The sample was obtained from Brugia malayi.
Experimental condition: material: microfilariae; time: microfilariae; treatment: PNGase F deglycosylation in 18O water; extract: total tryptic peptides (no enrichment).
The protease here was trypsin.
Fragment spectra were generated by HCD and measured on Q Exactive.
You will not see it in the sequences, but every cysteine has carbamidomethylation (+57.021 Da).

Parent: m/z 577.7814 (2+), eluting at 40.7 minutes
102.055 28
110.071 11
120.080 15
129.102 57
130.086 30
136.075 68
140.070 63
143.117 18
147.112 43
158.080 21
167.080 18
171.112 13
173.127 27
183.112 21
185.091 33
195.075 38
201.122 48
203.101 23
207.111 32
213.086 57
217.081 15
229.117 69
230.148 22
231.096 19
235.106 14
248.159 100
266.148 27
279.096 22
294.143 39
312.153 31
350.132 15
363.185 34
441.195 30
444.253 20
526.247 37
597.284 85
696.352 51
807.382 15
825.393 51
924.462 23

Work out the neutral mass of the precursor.
1153.548 Da, i.e. (m/z − 1.00728) × 2.

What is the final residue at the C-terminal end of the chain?
Lysine (K).

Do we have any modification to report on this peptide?
Modifications to report: none.

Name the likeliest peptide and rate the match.
ETVEVAYDTK
Confidence: near certain

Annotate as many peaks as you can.
248.16 = y2+; 597.28 = y5+; 229.12 = int. VE; 136.08 = imm Y; 213.09 = b2-H2O+; 129.10 = y1-H2O+; 696.35 = y6+; 825.39 = y7+; 201.12 = int. TV; 147.11 = y1+; 526.25 = y4+; 363.19 = y3+; 207.11 = int. AY-CO; 312.15 = b3-H2O+; 130.09 = y1-NH3+; 441.20 = b4-H2O+; 102.06 = a1+; 173.13 = int. TV-CO; 924.46 = y8+; 203.10 = a2+; 279.10 = int. YD; 230.15 = y2-H2O+; 183.11 = int. TV-H2O; 231.10 = b2+; 143.12 = int. VA-CO; 217.08 = int. DT; 807.38 = y7-H2O+; 350.13 = int. AYD; 235.11 = int. AY; 171.11 = int. VA

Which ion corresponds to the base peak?
The signal at m/z 248.159 corresponds to y2+, namely the last 2 residues (TK), charge 1+.

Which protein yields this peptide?
BMA-LGC-34, isoform a (Bma-lgc-34, A0A1P6C6I1), residues 362 to 371.

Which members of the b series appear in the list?
b2.

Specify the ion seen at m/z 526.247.
m/z 526.247 is due to y4+, that is, the last 4 residues (YDTK), charge 1+.